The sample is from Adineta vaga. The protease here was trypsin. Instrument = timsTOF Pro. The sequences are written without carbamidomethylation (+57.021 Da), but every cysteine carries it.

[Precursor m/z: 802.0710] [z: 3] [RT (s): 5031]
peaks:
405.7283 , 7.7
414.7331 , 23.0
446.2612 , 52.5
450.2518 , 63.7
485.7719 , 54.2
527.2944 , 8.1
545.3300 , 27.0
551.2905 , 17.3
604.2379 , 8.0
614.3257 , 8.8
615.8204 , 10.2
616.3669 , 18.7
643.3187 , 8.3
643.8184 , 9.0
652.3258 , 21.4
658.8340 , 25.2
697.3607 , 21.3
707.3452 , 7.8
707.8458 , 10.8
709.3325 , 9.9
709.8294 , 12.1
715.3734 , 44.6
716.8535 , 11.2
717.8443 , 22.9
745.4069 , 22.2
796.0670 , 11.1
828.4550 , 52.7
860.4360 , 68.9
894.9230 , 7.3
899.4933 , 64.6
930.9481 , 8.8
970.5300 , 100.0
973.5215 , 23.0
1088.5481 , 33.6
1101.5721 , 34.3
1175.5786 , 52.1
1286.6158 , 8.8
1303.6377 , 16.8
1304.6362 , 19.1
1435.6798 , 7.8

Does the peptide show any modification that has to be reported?
Affirmative: oxidation on M10.

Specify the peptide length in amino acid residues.
A total of 22 residues.

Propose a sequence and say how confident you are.
RQLESTIAAM[Oxidation]QADLDEAVGELK - 99%

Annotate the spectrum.
970.5300 -> b9+; 860.4360 -> y8+; 899.4933 -> b8+; 450.2518 -> b8++; 485.7719 -> b9++; 828.4550 -> b7+; 446.2612 -> y4+; 715.3734 -> b6+; 1088.5481 -> y10+; 545.3300 -> y5+; 658.8340 -> b12++; 973.5215 -> y9+; 414.7331 -> b7++; 717.8443 -> y13++; 745.4069 -> y7+; 697.3607 -> b6-H2O+; 616.3669 -> y6+; 709.8294 -> y13-NH3++ isotope; 796.0670 -> parent-H2O+++; 707.8458 -> b13-H2O++ isotope; 709.3325 -> y13-NH3++; 614.3257 -> b5+; 930.9481 -> y18-NH3++; 527.2944 -> b4+; 707.3452 -> b13-H2O++; 405.7283 -> b7-H2O++; 894.9230 -> b16++

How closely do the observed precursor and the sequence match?
Theory gives m/z 802.0723; the error is then -1.7 ppm.